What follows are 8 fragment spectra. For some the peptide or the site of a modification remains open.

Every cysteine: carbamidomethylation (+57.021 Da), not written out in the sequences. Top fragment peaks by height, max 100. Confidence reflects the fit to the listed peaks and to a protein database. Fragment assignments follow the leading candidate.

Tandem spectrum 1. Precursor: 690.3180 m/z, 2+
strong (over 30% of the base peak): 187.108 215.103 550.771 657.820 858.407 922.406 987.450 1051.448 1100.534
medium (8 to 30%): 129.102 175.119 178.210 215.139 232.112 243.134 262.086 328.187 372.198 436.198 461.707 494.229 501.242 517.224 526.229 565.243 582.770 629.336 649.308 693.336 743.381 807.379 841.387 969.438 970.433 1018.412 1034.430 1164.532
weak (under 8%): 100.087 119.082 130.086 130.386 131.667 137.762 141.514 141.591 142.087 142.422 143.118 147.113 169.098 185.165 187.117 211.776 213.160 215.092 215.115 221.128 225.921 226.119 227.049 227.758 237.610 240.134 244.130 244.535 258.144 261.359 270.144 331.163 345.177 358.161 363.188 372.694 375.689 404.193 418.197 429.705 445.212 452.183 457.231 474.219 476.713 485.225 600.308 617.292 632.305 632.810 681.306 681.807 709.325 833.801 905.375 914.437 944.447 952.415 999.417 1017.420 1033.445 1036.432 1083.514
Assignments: 175.119 (y1 +R), 436.198 (y3 +NM(ox)), 565.243 (y4 +E), 693.336 (y5 +K), 807.379 (y6 +N), 404.193 (y6++), 922.406 (y7 +D), 461.707 (y7++), 1051.448 (y8 +E), 526.229 (y8++), 1164.532 (y9 +I), 582.770 (y9++), 632.305 (y10++ +V), 215.103 (b2 +DV), 328.187 (b3 +I), 457.231 (b4 +E), 372.198 (y3-CH4SO), 501.242 (y4-CH4SO), 629.336 (y5-CH4SO), 743.381 (y6-CH4SO), 858.407 (y7-CH4SO), 905.375 (y7-NH3), 429.705 (y7-CH4SO++), 987.450 (y8-CH4SO), 1033.445 (y8-H2O), 1034.430 (y8-NH3), 494.229 (y8-CH4SO++), 517.224 (y8-H2O++), 1100.534 (y9-CH4SO), 550.771 (y9-CH4SO++), 600.308 (y10-CH4SO++), 187.108 (a2), 657.820 (precursor-CH4SO++), 681.306 (precursor-NH3++), 358.161 (int IED), 632.810 (y10++ iso1), 681.807 (precursor-NH3++ iso1)
Top hit: DVIEDNKENM(ox)R as its M+1 isotope
Est. probability: 99%

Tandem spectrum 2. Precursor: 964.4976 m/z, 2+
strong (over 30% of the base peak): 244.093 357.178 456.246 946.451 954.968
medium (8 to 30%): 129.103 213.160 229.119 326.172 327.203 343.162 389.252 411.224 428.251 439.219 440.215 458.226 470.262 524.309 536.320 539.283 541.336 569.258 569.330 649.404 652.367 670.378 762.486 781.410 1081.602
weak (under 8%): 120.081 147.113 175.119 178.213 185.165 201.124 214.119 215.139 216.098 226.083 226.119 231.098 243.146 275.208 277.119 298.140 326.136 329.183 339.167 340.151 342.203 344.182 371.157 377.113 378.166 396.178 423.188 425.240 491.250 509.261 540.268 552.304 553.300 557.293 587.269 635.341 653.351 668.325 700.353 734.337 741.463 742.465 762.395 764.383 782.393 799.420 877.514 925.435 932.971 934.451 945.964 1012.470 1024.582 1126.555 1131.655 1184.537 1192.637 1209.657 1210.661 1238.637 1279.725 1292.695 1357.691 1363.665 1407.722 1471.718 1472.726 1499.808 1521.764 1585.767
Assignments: 147.113 (y1 +K), 275.208 (y2 +K), 389.252 (y3 +N), 536.320 (y4 +F), 649.404 (y5 +L), 762.486 (y6 +I), 877.514 (y7 +D), 1024.582 (y8 +F), 1081.602 (y9 +G), 1209.657 (y10 +Q), 1471.718 (y12 +DM(ox)), 1585.767 (y13 +N), 229.119 (b2 +ID), 342.203 (b3 +L), 456.246 (b4 +N), 129.103 (y1-H2O), 1192.637 (y10-NH3), 1292.695 (y11-CH4SO), 1407.722 (y12-CH4SO), 1521.764 (y13-CH4SO), 439.219 (b4-NH3), 201.124 (a2), 428.251 (a4), 343.162 (int DLN), 377.113 (int NDM(ox)), 120.081 (immonium F), 1210.661 (y10 iso1), 1472.726 (y12 iso1)
Top hit: IDLNDM(ox)QGFDILFNKK as its M+1 isotope
Est. probability: 85%

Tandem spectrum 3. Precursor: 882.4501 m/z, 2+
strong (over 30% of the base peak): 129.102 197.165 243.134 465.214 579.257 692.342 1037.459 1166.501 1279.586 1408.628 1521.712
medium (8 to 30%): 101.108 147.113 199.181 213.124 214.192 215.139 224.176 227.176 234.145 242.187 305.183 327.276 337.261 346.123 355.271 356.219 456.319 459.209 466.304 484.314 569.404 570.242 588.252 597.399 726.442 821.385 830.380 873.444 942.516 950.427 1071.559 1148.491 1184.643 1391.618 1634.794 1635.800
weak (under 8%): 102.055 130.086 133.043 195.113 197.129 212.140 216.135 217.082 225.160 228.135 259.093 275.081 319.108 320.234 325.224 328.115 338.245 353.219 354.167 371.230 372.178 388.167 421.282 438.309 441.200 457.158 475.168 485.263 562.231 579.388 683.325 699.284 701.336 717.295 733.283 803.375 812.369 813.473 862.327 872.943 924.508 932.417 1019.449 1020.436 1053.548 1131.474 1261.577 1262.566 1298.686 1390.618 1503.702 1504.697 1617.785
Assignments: 147.113 (y1 +K), 234.145 (y2 +S), 305.183 (y3 +A), 465.214 (y4 +C), 579.257 (y5 +N), 692.342 (y6 +L), 821.385 (y7 +E), 950.427 (y8 +E), 1037.459 (y9 +S), 1166.501 (y10 +E), 1279.586 (y11 +I), 1408.628 (y12 +E), 1521.712 (y13 +L), 1634.794 (y14 +L), 242.187 (b2 +KL), 355.271 (b3 +L), 484.314 (b4 +E), 597.399 (b5 +I), 726.442 (b6 +E), 813.473 (b7 +S), 942.516 (b8 +E), 1071.559 (b9 +E), 1184.643 (b10 +L), 1298.686 (b11 +N), 129.102 (y1-H2O), 130.086 (y1-NH3), 216.135 (y2-H2O), 562.231 (y5-NH3), 803.375 (y7-H2O), 932.417 (y8-H2O), 1019.449 (y9-H2O), 1020.436 (y9-NH3), 1148.491 (y10-H2O), 1261.577 (y11-H2O), 1262.566 (y11-NH3), 1390.618 (y12-H2O), 1503.702 (y13-H2O), 1504.697 (y13-NH3), 1617.785 (y14-NH3), 224.176 (b2-H2O), 225.160 (b2-NH3), 337.261 (b3-H2O), 338.245 (b3-NH3), 466.304 (b4-H2O), 579.388 (b5-H2O), 924.508 (b8-H2O), 1053.548 (b9-H2O), 101.108 (a1), 214.192 (a2), 327.276 (a3), 456.319 (a4), 569.404 (a5), 872.943 (precursor-H2O++), 873.444 (precursor-NH3++), 199.181 (int LL-CO), 215.139 (int LE-CO), 217.082 (int ES), 227.176 (int LL), 228.135 (int LN), 243.134 (int LE), 259.093 (int EE), 275.081 (int NC), 319.108 (int CAS), 328.115 (int ESE-H2O), 346.123 (int ESE), 354.167 (int EIE-H2O), 356.219 (int LLE), 372.178 (int EIE), 388.167 (int LNC), 459.209 (int EIES), 475.168 (int ESEE), 485.263 (int LEIE), 102.055 (immonium E), 133.043 (immonium C(cam)), 1391.618 (y12-H2O iso1), 1635.800 (y14 iso1)
Top hit: KLLEIESEELNCASK as its M+1 isotope
Est. probability: 99%

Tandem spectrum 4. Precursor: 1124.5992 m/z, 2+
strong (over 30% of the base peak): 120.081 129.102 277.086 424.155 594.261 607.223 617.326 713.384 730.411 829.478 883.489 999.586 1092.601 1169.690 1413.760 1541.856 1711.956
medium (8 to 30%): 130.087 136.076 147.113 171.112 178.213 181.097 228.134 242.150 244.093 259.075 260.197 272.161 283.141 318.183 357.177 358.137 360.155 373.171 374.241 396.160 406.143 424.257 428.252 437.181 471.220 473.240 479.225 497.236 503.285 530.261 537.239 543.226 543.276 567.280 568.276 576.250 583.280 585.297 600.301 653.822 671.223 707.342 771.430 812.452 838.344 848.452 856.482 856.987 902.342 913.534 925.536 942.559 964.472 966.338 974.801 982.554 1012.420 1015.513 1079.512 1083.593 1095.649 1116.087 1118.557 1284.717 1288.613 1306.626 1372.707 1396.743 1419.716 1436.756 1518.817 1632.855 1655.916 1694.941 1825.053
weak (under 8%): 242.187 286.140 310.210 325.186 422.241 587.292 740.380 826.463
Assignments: 147.113 (y1 +K), 260.197 (y2 +L), 374.241 (y3 +N), 503.285 (y4 +E), 617.326 (y5 +N), 730.411 (y6 +L), 829.478 (y7 +V), 942.559 (y8 +L), 999.586 (y9 +G), 1169.690 (y11 +GL), 1284.717 (y12 +D), 1413.760 (y13 +E), 1541.856 (y14 +K), 771.430 (y14++), 1711.956 (y16 +GL), 856.482 (y16++), 1825.053 (y17 +L), 129.102 (y1-H2O), 130.087 (y1-NH3), 242.187 (y2-H2O), 600.301 (y5-NH3), 713.384 (y6-NH3), 812.452 (y7-NH3), 925.536 (y8-NH3), 982.554 (y9-NH3), 1095.649 (y10-NH3), 1396.743 (y13-NH3), 1694.941 (y16-NH3), 228.134 (int GLG), 286.140 (int DGL), 318.183 (int FLG), 357.177 (int LNE), 358.137 (int NEN), 373.171 (int KED), 428.252 (int GLKE), 471.220 (int LNEN), 120.081 (immonium F), 856.987 (y16++ iso1)
Top hit: (ac)-TMFLGLKEDGLGLVLNENLK as its M+2 isotope
Est. probability: 90%

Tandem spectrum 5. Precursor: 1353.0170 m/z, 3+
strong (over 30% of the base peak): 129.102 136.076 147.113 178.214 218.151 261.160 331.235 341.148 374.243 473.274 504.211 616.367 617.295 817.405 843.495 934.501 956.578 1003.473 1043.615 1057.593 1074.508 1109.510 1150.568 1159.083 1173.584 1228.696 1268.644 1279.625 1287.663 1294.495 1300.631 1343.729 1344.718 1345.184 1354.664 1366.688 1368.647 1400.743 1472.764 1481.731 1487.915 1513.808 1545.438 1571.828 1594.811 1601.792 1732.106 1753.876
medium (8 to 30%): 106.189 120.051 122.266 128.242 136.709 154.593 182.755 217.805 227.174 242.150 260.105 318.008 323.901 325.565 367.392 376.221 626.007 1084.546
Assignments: none
Top hit: unknown

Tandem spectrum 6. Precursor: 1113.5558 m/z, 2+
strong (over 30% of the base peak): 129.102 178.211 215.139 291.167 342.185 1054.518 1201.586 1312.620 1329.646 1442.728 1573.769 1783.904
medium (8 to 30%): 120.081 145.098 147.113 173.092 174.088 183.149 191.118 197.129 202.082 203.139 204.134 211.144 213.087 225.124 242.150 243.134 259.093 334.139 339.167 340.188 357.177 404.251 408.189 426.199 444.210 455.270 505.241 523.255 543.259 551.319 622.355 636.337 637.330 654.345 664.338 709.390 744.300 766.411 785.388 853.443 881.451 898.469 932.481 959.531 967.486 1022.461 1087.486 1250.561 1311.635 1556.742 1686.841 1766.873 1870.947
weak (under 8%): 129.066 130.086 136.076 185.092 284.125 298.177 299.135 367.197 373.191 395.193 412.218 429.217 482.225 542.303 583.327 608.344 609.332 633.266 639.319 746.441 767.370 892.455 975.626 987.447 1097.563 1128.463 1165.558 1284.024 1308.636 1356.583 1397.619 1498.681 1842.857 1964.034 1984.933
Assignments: 147.113 (y1 +K), 204.134 (y2 +G), 291.167 (y3 +S), 404.251 (y4 +I), 551.319 (y5 +F), 622.355 (y6 +A), 709.390 (y7 +S), 766.411 (y8 +G), 853.443 (y9 +S), 967.486 (y10 +N), 1054.518 (y11 +S), 1201.586 (y12 +F), 1329.646 (y13 +Q), 1442.728 (y14 +I), 225.124 (b2 +(pyro)-EI), 339.167 (b3 +N), 426.199 (b4 +S), 523.255 (b5 +P), 636.337 (b6 +I), 129.102 (y1-H2O), 130.086 (y1-NH3), 1311.635 (y13-H2O), 1312.620 (y13-NH3), 408.189 (b4-H2O), 505.241 (b5-H2O), 1870.947 (b18-CH4SO), 197.129 (a2), 608.344 (a6), 174.088 (int NS-CO), 183.149 (int PI-CO), 185.092 (int SP), 202.082 (int NS), 211.144 (int PI), 242.150 (int IQ), 298.177 (int SPI), 299.135 (int NSP), 412.218 (int INSP), 120.081 (immonium F), 637.330 (b6 iso1)
Top hit: (pyro)-EINSPIM(ox)IQFSNSGSAFISGK as its M+1 isotope
Est. probability: 99%

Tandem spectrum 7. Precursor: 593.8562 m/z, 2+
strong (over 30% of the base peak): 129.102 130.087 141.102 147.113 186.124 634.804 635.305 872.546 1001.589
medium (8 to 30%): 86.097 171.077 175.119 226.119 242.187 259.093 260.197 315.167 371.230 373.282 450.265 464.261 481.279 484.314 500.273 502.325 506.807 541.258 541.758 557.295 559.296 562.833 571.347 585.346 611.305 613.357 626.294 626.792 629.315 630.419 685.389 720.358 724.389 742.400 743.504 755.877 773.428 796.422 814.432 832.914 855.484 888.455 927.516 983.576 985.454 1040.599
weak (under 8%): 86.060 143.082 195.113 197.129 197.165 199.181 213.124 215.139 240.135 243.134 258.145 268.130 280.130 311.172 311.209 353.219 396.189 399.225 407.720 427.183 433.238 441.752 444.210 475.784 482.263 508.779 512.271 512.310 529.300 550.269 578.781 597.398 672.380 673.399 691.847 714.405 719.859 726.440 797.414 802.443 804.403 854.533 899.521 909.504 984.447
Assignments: 147.113 (y1 +K), 260.197 (y2 +L), 373.282 (y3 +I), 502.325 (y4 +E), 630.419 (y5 +K), 258.145 (b2 +(ac)-KS), 557.295 (b5 +EVA), 685.389 (b6 +K), 814.432 (b7 +E), 407.720 (b7++), 927.516 (b8 +I), 464.261 (b8++), 1040.599 (b9 +L), 129.102 (y1-H2O), 130.087 (y1-NH3), 242.187 (y2-H2O), 484.314 (y4-H2O), 240.135 (b2-H2O), 796.422 (b7-H2O), 909.504 (b8-H2O), 529.300 (a5), 899.521 (a8), 585.346 (precursor-NH3++), 353.219 (int KEI-H2O), 371.230 (int KEI), 86.097 (immonium L/I), 797.414 (b7-H2O iso1)
Top hit: (ac)-KSEVAKEILK
Est. probability: 99%

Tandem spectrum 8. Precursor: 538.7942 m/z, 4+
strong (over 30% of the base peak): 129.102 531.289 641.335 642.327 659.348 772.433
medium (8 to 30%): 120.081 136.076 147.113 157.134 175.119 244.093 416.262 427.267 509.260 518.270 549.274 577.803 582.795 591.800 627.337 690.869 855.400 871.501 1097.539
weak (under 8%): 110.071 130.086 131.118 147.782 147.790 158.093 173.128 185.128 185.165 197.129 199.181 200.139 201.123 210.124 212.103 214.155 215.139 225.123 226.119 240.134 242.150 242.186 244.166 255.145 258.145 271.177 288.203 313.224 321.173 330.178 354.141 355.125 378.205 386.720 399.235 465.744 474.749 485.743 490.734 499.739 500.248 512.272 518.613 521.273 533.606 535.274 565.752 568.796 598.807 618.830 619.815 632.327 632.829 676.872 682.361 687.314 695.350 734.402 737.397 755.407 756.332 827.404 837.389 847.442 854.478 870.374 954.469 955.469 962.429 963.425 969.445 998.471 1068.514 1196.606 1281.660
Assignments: 175.119 (y1 +R), 288.203 (y2 +I), 416.262 (y3 +Q), 531.289 (y4 +D), 659.348 (y5 +Q), 330.178 (y5++), 772.433 (y6 +L), 386.720 (y6++), 871.501 (y7 +V), 185.128 (b2 +AI), 313.224 (b3 +K), 427.267 (b4 +N), 847.442 (b8), 474.749 (b9++ +T), 518.270 (b10++ +S), 591.800 (b11++ +F), 1281.660 (b12 +V), 641.335 (b12++), 690.869 (b13++ +V), 158.093 (y1-NH3), 271.177 (y2-NH3), 399.235 (y3-NH3), 642.327 (y5-NH3), 321.173 (y5-H2O++), 755.407 (y6-NH3), 378.205 (y6-NH3++), 854.478 (y7-NH3), 465.744 (b9-H2O++), 509.260 (b10-H2O++), 582.795 (b11-H2O++), 632.327 (b12-H2O++), 682.361 (b13-NH3++), 157.134 (a2), 212.103 (int NP), 214.155 (int LQ-CO), 242.150 (int LQ), 242.186 (int IK), 244.093 (int QD), 354.141 (int N(deam)HT), 110.071 (immonium H), 120.081 (immonium F), 632.829 (b12-H2O++ iso1)
Top hit: AIKNPAN(deam)HTSFVVLQDQIR
Est. probability: 90%
Competing matches: AIKN(deam)PANHTSFVVLQDQIR, probability 5%
Localization is not certain.

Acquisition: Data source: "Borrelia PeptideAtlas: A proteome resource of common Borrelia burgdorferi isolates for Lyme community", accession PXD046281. The sample analysed here came from Borreliella burgdorferi.